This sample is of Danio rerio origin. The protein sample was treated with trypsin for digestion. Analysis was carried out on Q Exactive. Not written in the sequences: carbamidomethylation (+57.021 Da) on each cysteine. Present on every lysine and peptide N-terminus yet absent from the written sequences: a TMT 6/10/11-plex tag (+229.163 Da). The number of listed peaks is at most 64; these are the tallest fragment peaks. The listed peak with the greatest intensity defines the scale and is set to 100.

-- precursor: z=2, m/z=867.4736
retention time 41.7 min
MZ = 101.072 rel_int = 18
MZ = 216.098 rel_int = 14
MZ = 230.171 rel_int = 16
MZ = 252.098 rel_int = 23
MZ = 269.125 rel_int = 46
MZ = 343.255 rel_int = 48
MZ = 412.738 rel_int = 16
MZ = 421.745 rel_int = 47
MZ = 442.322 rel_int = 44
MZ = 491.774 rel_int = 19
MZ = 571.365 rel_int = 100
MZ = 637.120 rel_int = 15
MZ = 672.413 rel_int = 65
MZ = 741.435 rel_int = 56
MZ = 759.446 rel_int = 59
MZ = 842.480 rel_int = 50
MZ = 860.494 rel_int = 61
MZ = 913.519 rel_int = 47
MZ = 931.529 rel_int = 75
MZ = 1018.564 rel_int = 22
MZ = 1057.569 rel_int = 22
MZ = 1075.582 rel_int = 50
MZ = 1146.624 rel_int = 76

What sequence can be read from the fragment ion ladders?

At charge 2+, a precursor m/z of 867.4736 gives a neutral mass of 1732.933 Da.

With a proton (1.007) as the starting point, the b ladder from the N-terminus reads:
b1 343.255: +342.248 = L/I with the terminal +229.16
b2 442.322: +99.067 = V
b3 571.365: +129.043 = E
b4 672.413: +101.048 = T
b5 759.446: +87.033 = S
b6 860.494: +101.048 = T
b7 931.529: +71.035 = A
b8 1018.564: +87.035 = S
b9 1075.582: +57.018 = G
b10 1146.624: +71.042 = A
From the last b ion up to MH+ less water: 569.31 = residues left unassigned

From these steps alone: LVETSTASGA<gap 569.31>. L is written for L/I.

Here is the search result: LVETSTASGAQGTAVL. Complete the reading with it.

569.31 = QGTAVL (calculated 569.317)
The peptide's calculated mass is 1732.941 Da.

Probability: 99%
Fragment annotation: imm. Q at 101.072; ASG internal at 216.098; cleaved tag at 230.171; b1 at 343.255; b2 at 442.322; b3 at 571.365; b4 at 672.413; b5-H2O at 741.435; b5 at 759.446; b6-H2O at 842.480; b6 at 860.494; b7-H2O at 913.519; b7 at 931.529; b8 at 1018.564; b9-H2O at 1057.569; b9 at 1075.582; b10 at 1146.624